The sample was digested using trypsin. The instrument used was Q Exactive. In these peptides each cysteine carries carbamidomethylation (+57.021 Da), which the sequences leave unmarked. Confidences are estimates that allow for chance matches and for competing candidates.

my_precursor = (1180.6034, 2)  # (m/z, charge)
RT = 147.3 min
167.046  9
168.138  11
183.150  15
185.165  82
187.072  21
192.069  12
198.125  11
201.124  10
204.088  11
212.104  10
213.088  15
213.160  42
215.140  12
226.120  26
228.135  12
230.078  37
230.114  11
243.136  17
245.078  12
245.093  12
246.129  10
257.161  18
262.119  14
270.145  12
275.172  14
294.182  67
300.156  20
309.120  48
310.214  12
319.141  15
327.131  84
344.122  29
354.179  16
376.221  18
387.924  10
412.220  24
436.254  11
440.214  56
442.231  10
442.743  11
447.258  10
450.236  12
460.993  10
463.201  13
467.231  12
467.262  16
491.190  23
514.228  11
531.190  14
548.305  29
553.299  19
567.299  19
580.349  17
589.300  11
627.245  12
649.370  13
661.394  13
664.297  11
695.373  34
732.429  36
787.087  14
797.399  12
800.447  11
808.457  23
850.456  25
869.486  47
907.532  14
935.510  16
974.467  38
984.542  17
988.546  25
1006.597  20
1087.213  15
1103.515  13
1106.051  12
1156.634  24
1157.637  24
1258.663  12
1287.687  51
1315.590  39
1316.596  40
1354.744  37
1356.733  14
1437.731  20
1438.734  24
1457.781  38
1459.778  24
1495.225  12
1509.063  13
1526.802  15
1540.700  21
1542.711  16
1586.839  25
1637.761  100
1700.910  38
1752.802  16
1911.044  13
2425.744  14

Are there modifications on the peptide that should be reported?
No, nothing to report.

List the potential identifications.
NDNFGIIEGLMSTVHAITATQK
Probability: 0.99
Alternatives: none found

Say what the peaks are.
230.08,b2
257.16,y2-H2O
275.17,y2
300.16,int IEG
319.14,int NFG
344.12,b3
376.22,y3
447.26,y4
491.19,b4
531.19,b5-NH3
548.31,y5
661.39,y6
732.43,y7
850.46,y16 2+
869.49,y8
935.51,y18 2+
1156.63,y11
1157.64,y11 iso1
1287.69,y12
1457.78,y14
1586.84,y15